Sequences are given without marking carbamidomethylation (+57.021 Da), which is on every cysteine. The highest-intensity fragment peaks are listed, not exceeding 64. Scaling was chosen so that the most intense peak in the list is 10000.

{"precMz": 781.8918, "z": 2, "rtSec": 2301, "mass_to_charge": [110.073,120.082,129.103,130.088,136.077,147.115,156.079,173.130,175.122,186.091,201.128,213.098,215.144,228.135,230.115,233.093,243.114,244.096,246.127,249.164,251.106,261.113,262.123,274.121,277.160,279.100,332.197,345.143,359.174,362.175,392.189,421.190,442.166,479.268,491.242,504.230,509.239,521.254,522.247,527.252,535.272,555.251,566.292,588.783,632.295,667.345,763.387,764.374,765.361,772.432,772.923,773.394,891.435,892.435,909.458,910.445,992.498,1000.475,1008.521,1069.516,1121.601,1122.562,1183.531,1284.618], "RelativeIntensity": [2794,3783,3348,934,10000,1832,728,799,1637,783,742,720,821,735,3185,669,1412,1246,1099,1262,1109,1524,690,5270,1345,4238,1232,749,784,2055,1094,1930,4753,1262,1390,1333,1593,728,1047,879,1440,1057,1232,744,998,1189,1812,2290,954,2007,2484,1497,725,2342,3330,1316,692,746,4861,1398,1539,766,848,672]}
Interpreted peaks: 120.082 [immonium F], 129.103 [y(1)-H2O], 130.088 [y(1)-NH3], 136.077 [immonium Y], 147.115 [y(1)], 186.091 [int. AN], 228.135 [int. VQ], 249.164 [int. YL-CO], 251.106 [a(2)], 277.160 [int. YL], 279.100 [b(2)], 332.197 [y(3)], 392.189 [int. DYL], 442.166 [b(3)], 479.268 [y(4)], 555.251 [b(4)], 566.292 [y(5)], 667.345 [y(6)], 763.387 [y(7)-H2O], 764.374 [b(6)-H2O], 765.361 [b(6)-NH3], 891.435 [y(8)-H2O], 892.435 [y(8)-NH3], 909.458 [y(8)], 1008.521 [y(9)], 1121.601 [y(10)], 1284.618 [b(11)-H2O]
Best candidate: YDYLVQNTSFANK
ID confidence: 99%
Modified residues: none
Monoisotopic mass: 1561.7413 Da
Precursor error: +17.8 ppm
Intensity explained: 54%
Backbone bonds with an ion: 9 of 12
Residues the ladder does not order: Y1-D2, Q6-N7, A11-N12

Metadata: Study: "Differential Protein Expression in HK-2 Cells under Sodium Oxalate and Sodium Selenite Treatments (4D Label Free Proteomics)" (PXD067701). In terms of species, the sample is from Homo sapiens. Proteolysis was carried out with trypsin. Instrument: Q Exactive (fragmentation by HCD).